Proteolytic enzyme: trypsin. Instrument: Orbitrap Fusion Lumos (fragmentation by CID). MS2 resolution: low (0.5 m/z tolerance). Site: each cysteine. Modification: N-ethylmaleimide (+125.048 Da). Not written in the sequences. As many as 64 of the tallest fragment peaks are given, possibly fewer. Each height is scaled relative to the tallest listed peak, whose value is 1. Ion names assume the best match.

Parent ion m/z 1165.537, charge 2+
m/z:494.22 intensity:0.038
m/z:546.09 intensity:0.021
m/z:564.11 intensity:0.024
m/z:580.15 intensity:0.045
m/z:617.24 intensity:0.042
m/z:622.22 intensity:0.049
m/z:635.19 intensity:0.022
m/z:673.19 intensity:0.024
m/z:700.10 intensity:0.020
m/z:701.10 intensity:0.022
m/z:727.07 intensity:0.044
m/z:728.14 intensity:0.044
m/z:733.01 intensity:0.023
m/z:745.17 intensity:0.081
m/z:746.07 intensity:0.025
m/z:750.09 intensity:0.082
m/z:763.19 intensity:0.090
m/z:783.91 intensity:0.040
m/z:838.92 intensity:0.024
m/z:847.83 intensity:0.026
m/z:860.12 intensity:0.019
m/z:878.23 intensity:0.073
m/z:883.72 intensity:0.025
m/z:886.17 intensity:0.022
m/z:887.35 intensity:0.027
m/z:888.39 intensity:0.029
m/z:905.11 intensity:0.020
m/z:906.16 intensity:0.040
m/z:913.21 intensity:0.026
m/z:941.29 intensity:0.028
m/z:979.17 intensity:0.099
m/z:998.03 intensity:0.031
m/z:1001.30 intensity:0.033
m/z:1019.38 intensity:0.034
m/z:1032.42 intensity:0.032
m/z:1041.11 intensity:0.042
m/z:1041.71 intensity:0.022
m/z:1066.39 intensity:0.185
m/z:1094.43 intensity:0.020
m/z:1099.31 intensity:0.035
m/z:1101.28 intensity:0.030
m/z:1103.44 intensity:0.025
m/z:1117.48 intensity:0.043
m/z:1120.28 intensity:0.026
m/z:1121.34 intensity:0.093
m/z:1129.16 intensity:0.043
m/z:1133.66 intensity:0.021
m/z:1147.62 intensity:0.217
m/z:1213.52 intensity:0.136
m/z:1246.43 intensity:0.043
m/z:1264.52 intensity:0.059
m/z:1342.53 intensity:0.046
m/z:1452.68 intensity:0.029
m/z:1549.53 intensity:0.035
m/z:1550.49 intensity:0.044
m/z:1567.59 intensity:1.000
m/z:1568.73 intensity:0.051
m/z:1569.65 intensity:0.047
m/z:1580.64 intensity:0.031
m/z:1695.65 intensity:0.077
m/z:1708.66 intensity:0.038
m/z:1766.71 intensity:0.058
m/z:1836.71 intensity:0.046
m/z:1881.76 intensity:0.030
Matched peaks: y(4) (494.22), y(5) +Q (622.22), y(6) +Q (750.09), y(7) +Q (878.23), y(8) +T (979.17), y(9) +S (1066.39), y(10) +F (1213.52), y(11) +E (1342.53), y(13) +PQ (1567.59), y(14) +Q (1695.65), y(15) +A (1766.71), y(16) +D (1881.76), y(16)²⁺ (941.29), y(17)²⁺ +L (998.03), b(5) (564.11), b(6) +A (635.19), b(7) +Q (763.19), b(10) +PQE (1117.48), b(11) +F (1264.52), b(14) +STQ (1580.64), b(15) +Q (1708.66), b(16) +Q (1836.71), y(13)-H2O (1549.53), y(13)-NH3 (1550.49), b(5)-H2O (546.09), b(6)-H2O (617.24), b(7)-H2O (745.17), b(10)-H2O (1099.31), b(11)-H2O (1246.43), b(7)-H2O isotope (746.07), y(13) isotope (1568.73)
Top candidate: TFSLDAQPQEFSTQQQGDFR
Conf.: secure
Modifications: none
Elemental formula: C101H148N28O36
Calculated monoisotopic mass: 2329.0611 Da
Explained intensity: 68%
Backbone bonds with an ion: 13 of 19
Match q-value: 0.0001
Observed mass: 2329.059 Da